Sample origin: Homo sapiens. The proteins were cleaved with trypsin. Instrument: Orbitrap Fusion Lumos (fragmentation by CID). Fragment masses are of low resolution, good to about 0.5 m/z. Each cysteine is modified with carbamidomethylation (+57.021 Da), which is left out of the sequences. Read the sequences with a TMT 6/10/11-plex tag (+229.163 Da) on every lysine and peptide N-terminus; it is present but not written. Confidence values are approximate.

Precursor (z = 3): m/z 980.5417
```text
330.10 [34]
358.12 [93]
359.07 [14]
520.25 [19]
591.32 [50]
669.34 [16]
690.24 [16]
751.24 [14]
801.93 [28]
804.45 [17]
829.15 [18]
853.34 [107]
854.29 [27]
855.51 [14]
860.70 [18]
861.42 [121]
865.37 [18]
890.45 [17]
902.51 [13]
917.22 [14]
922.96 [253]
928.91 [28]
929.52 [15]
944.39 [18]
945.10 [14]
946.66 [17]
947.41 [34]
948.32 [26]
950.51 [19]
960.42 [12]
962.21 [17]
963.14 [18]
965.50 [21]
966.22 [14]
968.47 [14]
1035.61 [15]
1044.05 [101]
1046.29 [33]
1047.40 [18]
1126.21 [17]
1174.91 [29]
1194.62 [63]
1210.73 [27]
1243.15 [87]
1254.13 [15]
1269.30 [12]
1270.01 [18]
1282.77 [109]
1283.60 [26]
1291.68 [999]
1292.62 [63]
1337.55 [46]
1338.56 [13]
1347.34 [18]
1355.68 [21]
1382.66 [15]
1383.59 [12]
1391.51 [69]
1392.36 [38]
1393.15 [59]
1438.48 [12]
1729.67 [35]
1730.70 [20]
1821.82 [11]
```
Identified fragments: 591.32 y4; 853.34 y6 +YV; 1337.55 y11; 1046.29 y18^2; 1194.62 y21^2 +PSI; 1243.15 y22^2 +P; 1291.68 y23^2 +P; 861.42 y23^3; 358.12 b1 +Q; 801.93 b13^2; 1044.05 b18^2; 1174.91 b20^2 +YV; 1210.73 b21^2 +A; 1355.68 b11-18; 330.10 a1; 1282.77 b23^2 or y23-18^2; 359.07 b1 iso1; 854.29 y6 iso1; 1338.56 y11 iso1
Interpretation: QPPPSIRLPSAQTPNGTDYVASGK
Confidence: 0.99
Mods: only the fixed ones
Elemental formula: C124[13C]8H213N33[15N]2O40
Mass error: +3.9 ppm
Matched intensity: 63%
Taxon: Homo sapiens
Order taken from the database: P4-I6, R7-T13, P14-D18, Y19-V20, S22-K24